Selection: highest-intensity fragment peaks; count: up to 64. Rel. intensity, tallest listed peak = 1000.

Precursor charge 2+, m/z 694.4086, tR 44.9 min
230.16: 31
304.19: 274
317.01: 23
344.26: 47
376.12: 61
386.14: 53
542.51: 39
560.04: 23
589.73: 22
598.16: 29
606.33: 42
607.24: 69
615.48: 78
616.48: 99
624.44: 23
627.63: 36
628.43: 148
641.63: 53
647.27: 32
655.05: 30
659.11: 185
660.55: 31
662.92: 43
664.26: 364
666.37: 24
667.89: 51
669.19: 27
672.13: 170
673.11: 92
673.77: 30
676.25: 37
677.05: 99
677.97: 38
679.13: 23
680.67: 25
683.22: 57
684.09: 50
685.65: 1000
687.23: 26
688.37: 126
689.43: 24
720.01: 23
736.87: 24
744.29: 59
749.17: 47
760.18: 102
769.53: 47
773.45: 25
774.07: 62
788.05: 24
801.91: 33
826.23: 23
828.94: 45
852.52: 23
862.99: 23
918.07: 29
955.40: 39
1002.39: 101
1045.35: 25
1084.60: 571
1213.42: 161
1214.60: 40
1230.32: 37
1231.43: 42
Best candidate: [+229.1629]-RLETLLEER, probability 85%
Chemical formula: C57[13C]4H107N16[15N]O19 | Theoretical neutral mass: 1386.8034 Da | Explained intensity: 50% | Bond coverage: 6 of 8 | Precursor neutral mass: 1386.803 Da | Order not shown by the fragments: L2-E3
Peak annotations: {"y2": 304.19, "b1": 386.14, "b3": 628.43, "y5": 659.11, "prec-18^2+": 685.65, "y6": 760.18, "b6": 955.40, "y8": 1002.39, "b7": 1084.60, "b8": 1213.42, "b8 isotope": 1214.60}

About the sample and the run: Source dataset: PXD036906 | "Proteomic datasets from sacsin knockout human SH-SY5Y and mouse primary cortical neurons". Sample source (organism): Mus musculus. Proteolytic enzyme: trypsin. The experiment used CID for fragmentation. The fragment scans are low resolution (about ±0.5 m/z).